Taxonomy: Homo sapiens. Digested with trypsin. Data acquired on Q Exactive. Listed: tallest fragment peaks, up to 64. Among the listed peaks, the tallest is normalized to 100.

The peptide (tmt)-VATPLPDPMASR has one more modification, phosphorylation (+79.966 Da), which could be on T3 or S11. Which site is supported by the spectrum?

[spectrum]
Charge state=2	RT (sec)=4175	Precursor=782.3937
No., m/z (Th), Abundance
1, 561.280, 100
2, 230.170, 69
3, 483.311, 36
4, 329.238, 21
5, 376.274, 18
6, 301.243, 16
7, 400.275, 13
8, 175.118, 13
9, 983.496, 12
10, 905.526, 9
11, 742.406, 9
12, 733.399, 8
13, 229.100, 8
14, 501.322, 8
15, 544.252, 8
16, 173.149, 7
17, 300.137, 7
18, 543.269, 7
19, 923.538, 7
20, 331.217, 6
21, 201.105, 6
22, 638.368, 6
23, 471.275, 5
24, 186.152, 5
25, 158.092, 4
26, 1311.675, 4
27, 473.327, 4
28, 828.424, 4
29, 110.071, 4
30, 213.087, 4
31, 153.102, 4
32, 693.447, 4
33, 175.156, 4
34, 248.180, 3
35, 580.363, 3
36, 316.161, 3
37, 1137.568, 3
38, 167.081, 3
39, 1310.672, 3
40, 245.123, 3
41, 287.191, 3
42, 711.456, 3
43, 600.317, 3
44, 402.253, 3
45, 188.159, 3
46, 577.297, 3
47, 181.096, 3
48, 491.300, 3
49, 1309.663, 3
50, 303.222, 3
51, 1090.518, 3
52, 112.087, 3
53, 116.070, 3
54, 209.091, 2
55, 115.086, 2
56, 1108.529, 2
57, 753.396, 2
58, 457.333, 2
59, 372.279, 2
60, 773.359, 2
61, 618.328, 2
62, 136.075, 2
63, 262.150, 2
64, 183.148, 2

Checked against y5 at 561.280, y7 at 773.359 and y9 at 983.496: T3 fits, no fit for S11. It sits on T3: (tmt)-VAT(ph)PLPDPMASR.

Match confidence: near certain
Marked peaks: R-NH3 immonium (112.09), y1-NH3 (158.09), y1 (175.12), int(PM-CO) (201.11), int(PD) (213.09), int(PM) (229.10), cleaved tag (230.17), y2-NH3 (245.12), y2 (262.15), int(PMA) (300.14), a1 (301.24), y3-NH3 (316.16), b1 (329.24), a2 (372.28), b2 (400.28), b3-H3PO4 (483.31), y5-H2O (543.27), y5-NH3 (544.25), y5 (561.28), b4-H3PO4 (580.36), b5-H3PO4 (693.45), p-H3PO4++ (733.40), y7 (773.36), b7-H3PO4 (905.53), y9 (983.50), y11-H3PO4 (1137.57)